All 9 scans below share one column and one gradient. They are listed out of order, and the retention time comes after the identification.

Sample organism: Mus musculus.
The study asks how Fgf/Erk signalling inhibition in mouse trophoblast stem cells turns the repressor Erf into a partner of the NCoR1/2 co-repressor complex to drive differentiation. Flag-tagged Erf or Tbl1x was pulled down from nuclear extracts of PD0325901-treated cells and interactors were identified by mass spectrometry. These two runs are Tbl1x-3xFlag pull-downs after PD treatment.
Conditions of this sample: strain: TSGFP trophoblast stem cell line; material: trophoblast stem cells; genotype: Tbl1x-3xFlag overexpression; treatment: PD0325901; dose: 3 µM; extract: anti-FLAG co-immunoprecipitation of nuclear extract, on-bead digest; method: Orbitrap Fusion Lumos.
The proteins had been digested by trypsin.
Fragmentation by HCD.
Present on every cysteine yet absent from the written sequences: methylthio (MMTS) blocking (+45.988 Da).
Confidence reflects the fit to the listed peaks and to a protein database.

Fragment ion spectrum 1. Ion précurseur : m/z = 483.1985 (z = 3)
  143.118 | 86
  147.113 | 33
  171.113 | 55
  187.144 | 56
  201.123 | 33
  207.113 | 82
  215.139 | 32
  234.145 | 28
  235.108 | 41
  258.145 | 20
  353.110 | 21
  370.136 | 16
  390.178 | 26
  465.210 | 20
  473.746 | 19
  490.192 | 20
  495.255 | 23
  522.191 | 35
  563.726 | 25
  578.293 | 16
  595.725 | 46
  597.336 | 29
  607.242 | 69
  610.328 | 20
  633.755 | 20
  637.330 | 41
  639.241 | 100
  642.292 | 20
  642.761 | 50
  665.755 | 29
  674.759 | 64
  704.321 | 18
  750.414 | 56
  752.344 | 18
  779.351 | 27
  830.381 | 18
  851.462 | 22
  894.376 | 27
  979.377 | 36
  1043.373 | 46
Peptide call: VASFCDHM[Oxidation]FNSK
Certainty: 99%
Could also be: none found
Identified fragments: 639.24 y10++ | 143.12 a2+ | 207.11 int SF-CO | 607.24 y10-CH4SO++ | 674.76 y11++ | 171.11 b2+ | 642.76 y11-CH4SO++ | 595.73 y9++ | 1043.37 y8+ | 235.11 int SF | 979.38 y8-CH4SO+ | 522.19 y8++ | 147.11 y1+ | 665.76 y11-H2O++ | 234.15 y2+ | 779.35 y6+ | 894.38 y7+ | 390.18 y6++ | 563.73 y9-CH4SO++ | 495.26 y4+ | 642.29 y5+ | 258.15 b3+ | 490.19 y8-CH4SO++ | 830.38 y7-CH4SO+ | 578.29 y5-CH4SO+
Recorded at 85.4 min

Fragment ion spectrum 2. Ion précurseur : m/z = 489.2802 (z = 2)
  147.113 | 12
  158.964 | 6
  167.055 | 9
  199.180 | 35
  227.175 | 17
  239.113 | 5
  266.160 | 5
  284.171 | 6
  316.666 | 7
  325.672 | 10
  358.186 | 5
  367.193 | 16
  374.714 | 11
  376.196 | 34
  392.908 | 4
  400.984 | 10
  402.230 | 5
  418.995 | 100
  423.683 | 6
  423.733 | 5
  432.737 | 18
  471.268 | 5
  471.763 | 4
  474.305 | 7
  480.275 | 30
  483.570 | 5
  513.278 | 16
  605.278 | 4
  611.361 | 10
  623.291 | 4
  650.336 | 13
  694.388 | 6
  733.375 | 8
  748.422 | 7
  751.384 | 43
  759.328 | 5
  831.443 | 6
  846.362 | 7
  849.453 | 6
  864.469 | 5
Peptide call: LLTHTQHK
Certainty: 99%
Could also be: none found
Identified fragments: 751.38 y6+ | 199.18 a2+ | 376.20 y6++ | 480.28 prec-H2O++ | 432.74 y7++ | 227.18 b2+ | 513.28 y4+ | 367.19 y6-H2O++ | 650.34 y5+ | 147.11 y1+ | 325.67 y5++ | 733.38 y6-H2O+ | 316.67 y5-H2O++ | 694.39 b6+ | 284.17 y2+ | 831.44 b7+ | 423.73 y7-H2O++ | 239.11 int TH | 864.47 y7+ | 266.16 y2-H2O+
Recorded at 9.4 min

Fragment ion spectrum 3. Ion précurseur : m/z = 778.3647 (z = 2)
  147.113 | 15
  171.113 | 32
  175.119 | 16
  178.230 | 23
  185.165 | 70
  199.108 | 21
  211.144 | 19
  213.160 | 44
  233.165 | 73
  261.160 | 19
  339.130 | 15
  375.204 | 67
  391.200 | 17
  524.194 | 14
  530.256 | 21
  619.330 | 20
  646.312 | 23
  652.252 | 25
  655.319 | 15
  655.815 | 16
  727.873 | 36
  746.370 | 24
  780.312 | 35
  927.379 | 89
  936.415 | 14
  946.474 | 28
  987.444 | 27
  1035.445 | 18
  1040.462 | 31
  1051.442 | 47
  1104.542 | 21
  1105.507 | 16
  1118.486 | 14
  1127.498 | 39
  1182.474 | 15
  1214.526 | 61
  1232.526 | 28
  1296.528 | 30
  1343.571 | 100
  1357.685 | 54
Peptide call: IVESSLFQQAECR
Certainty: 99%
Could also be: none found
Identified fragments: 1343.57 y11+ | 927.38 y7+ | 233.17 int LF-CO | 185.17 a2+ | 1214.53 y10+ | 213.16 b2+ | 1127.50 y9+ | 780.31 y6+ | 1040.46 y8+ | 652.25 y5+ | 261.16 int LF | 175.12 y1+ | 524.19 y4+
Apparently also in the isolation window: TPPGVSAPTEPLLCK (2+), giving 147.11 y1+ | 199.11 b2+ | 619.33 y5+ | 946.47 y8+ | 1104.54 y10+ | 1357.69 y13+
Recorded at 122.3 min

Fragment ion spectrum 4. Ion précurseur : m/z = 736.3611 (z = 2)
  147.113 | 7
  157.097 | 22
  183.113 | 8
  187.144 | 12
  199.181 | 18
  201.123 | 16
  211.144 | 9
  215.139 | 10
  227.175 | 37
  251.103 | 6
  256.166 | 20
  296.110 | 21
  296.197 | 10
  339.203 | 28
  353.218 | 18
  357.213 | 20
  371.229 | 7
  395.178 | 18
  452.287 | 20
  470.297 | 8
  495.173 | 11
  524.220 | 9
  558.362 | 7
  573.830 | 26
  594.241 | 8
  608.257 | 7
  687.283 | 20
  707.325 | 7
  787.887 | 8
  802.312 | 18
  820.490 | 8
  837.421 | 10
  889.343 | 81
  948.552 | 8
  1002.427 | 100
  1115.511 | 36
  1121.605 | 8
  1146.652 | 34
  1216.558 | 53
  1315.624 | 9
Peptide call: GVVTLLSDYEVCK
Certainty: 99%
Could also be: none found
Identified fragments: 1002.43 y8+ | 889.34 y7+ | 1216.56 y10+ | 1115.51 y9+ | 339.20 b4-H2O+ | 157.10 b2+ | 296.11 y2+ | 687.28 y5+ | 452.29 b5-H2O+ | 256.17 b3+ | 357.21 b4+ | 802.31 y6+ | 395.18 y3+ | 201.12 int VT | 187.14 int TL-CO | 495.17 int SDYE | 215.14 int TL | 1315.62 y11+ | 524.22 y4+ | 183.11 int VT-H2O | 470.30 b5+ | 147.11 y1+
Apparently also in the isolation window: LLVPTQYVGAIIGK (2+), giving 227.18 b2+ | 558.36 y6+ | 820.49 y8+ | 948.55 y9+ | 1146.65 y11+
Recorded at 157.2 min

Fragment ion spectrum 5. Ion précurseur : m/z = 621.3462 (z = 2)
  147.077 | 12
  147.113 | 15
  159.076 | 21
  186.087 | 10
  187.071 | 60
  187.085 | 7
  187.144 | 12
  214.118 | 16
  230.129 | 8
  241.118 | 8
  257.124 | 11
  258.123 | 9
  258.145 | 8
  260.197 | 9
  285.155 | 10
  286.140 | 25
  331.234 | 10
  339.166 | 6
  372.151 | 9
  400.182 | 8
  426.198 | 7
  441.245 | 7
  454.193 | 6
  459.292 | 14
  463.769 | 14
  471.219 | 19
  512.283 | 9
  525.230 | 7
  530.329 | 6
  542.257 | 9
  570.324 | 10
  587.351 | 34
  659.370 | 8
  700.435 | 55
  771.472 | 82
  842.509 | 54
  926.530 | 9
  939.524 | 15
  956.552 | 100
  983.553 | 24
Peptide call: DAVNAAIQQAIK
Certainty: 99%
Could also be: none found
Identified fragments: 956.55 y9+ | 771.47 y7+ | 187.07 b2+ | 700.44 y6+ | 842.51 y8+ | 587.35 y5+ | 286.14 b3+ | 159.08 a2+ | 471.22 b5+ | 214.12 int VN | 147.11 y1+ | 939.52 y9-NH3+ | 459.29 y4+ | 257.12 int QQ | 285.16 int AVN | 570.32 y5-NH3+ | 186.09 int NA | 331.23 y3+ | 542.26 b6+ | 260.20 y2+ | 400.18 b4+ | 258.15 a3+ | 441.25 int AIQQ | 525.23 b6-NH3+ | 454.19 b5-NH3+
Apparently also in the isolation window: AWGPGLEGGIVGK (2+), giving 258.12 b2+ | 530.33 y6+ | 659.37 y7+ | 926.53 y10+ | 983.55 y11+
Recorded at 113.1 min

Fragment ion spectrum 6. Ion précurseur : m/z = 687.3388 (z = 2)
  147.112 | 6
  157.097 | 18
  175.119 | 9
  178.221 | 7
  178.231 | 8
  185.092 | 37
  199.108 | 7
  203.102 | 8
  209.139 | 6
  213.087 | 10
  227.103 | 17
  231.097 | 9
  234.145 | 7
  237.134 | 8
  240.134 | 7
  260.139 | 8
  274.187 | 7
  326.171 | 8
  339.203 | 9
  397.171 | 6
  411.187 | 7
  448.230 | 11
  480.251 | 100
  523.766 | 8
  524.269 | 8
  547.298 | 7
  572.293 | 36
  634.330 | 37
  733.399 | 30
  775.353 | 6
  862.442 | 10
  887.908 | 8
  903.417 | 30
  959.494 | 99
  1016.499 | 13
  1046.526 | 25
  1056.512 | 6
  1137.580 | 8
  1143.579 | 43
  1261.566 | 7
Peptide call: ETPSPEVSVSWR
Certainty: 99%
Could also be: none found
Identified fragments: 480.25 y8++ | 959.49 y8+ | 1143.58 y10+ | 185.09 int PS | 634.33 y5+ | 572.29 y10++ | 733.40 y6+ | 1046.53 y9+ | 157.10 int PS-CO | 227.10 int PE | 448.23 y3+ | 213.09 b2-H2O+ | 862.44 y7+ | 175.12 y1+ | 231.10 b2+ | 326.17 int PEV | 524.27 y9++ M+1 | 203.10 a2+ | 523.77 y9++ | 411.19 int PSPE | 199.11 int TP | 547.30 y4+ | 397.17 b4-H2O+
Recorded at 100.2 min

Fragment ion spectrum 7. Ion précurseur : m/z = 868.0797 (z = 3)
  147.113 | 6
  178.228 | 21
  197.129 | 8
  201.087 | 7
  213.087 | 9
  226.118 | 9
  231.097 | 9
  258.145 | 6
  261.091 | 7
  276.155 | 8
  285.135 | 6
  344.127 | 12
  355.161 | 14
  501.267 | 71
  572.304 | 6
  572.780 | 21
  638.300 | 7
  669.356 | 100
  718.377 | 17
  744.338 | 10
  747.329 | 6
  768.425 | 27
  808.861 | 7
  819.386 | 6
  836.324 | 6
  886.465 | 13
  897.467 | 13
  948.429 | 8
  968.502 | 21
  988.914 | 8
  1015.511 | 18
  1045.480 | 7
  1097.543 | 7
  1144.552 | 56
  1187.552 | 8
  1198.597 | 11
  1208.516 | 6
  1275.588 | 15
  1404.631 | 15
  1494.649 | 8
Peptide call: VPPPPETPAEEMETEAEVPAPQEK
Certainty: 90%
Could also be: PVPPPETPAEEMETEAEVPAPQEK (confidence 5%)
The peaks leave doubt about the order of one residue pair.
Identified fragments for the leading candidate: 669.36 y6+ | 501.27 y4+ | 1144.55 b11+ | 768.43 y7+ | 968.50 y9+ | 1015.51 b10+ | 718.38 b7+ | 1404.63 b13+ | 1275.59 b12+ | 355.16 int PQE | 897.47 y8+ | 886.47 b9+ | 1198.60 y11+ | 226.12 int PQ | 231.10 int ET | 213.09 int ET-H2O | 276.16 y2+ | 197.13 b2+ | 261.09 int EM | 201.09 int AE | 1097.54 y10+ | 572.30 y5+ | 258.15 y2-H2O+ | 147.11 y1+
Recorded at 116.7 min

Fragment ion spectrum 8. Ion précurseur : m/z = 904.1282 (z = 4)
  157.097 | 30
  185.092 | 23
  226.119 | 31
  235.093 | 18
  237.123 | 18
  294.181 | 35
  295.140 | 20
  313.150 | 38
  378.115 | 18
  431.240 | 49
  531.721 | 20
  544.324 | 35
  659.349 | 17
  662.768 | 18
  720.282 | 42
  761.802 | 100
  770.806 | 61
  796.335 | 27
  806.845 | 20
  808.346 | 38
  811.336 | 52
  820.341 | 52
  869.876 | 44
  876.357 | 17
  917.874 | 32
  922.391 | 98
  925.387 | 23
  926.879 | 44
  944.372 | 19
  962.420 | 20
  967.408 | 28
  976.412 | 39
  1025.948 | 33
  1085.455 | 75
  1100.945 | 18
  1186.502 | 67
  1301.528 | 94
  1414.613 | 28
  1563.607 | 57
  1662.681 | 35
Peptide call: SPQPPVEEEDEHFDDTVVCLDTYNCDLHFK
Certainty: 99%
Could also be: none found
Identified fragments: 922.39 y7+ | 1301.53 y10+ | 1085.46 y8+ | 1186.50 y9+ | 1563.61 y12+ | 431.24 y3+ | 926.88 b16++ | 976.41 b17++ | 808.35 y6+ | 313.15 b3+ | 1662.68 y13+ | 544.32 y4+ | 294.18 y2+ | 1025.95 b18++ | 917.87 b16-H2O++ | 226.12 int PQ | 157.10 a2+ | 1414.61 y11+ | 967.41 b17-H2O++ | 185.09 b2+ | 295.14 b3-H2O+ | 378.12 int CLD | 659.35 y5+ | 876.36 b15++
Recorded at 165.3 min

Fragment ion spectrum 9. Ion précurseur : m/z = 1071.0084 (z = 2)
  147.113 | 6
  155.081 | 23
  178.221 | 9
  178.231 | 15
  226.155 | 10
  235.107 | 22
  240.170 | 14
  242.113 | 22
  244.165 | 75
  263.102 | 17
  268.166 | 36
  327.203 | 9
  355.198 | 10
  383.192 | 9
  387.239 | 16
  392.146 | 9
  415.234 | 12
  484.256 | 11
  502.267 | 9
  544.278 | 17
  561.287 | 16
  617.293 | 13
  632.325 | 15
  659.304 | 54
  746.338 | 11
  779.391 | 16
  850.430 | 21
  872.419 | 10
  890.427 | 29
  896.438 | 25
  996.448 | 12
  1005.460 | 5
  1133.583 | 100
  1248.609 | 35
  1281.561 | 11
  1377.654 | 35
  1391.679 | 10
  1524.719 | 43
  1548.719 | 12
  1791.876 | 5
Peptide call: DFSPGLFEDPSVAFATTDPK
Certainty: 99%
Could also be: none found
Identified fragments: 1133.58 y11+ | 244.17 y2+ | 659.30 int PGLFED | 1524.72 y14+ | 268.17 int PGL | 1248.61 y12+ | 1377.65 y13+ | 896.44 y17++ | 155.08 int PG | 235.11 a2+ | 242.11 int SPG | 850.43 y8+ | 544.28 int PGLFE | 263.10 b2+ | 561.29 y5+ | 779.39 y7+ | 632.33 y6+ | 617.29 b6+ | 415.23 int PGLF | 355.20 int SPGL | 226.16 y2-H2O+ | 392.15 int FED | 502.27 int PSVAF | 147.11 y1+ | 1791.88 y17+
Recorded at 173.4 min